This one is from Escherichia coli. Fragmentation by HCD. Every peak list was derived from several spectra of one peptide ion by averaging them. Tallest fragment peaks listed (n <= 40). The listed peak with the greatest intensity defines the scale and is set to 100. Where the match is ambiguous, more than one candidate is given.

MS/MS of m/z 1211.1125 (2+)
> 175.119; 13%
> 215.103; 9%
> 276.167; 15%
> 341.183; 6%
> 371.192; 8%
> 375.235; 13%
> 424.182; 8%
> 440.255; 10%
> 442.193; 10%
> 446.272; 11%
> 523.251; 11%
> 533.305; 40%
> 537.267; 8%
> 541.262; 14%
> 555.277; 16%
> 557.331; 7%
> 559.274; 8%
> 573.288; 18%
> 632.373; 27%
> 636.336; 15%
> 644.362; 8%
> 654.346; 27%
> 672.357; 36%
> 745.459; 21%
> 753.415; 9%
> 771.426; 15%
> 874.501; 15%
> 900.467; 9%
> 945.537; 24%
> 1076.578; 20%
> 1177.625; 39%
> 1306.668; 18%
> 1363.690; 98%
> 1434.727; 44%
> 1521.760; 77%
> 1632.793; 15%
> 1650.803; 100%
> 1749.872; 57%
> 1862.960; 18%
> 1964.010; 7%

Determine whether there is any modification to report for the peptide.
None to report.

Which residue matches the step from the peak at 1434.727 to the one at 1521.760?
The spacing comes out at 87.033. That corresponds to serine (S), residue mass 87.032.

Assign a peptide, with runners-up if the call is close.
VDVGSTLVESAGETMAEIVSAVTR - 0.99

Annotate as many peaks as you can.
175.119: y1+, 276.167: y2+, 375.235: y3+, 446.272: y4+, 533.305: y5+, 632.373: y6+, 745.459: y7+, 874.501: y8+, 945.537: y9+, 1076.578: y10+, 1177.625: y11+, 1306.668: y12+, 1363.690: y13+, 1434.727: y14+, 1521.760: y15+, 1650.803: y16+, 1749.872: y17+, 1862.960: y18+, 1964.010: y19+, 215.103: b2+, 371.192: b4+, 559.274: b6+, 672.357: b7+, 771.426: b8+, 900.467: b9+, 1632.793: y16-H2O+, 541.262: b6-H2O+, 654.346: b7-H2O+, 753.415: b8-H2O+, 644.362: a7+

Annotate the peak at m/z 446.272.
What appears at m/z 446.272 is y4+, namely the last 4 residues (AVTR), charge 1+.

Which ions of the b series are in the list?
b2, b4, b6, b7, b8 and b9.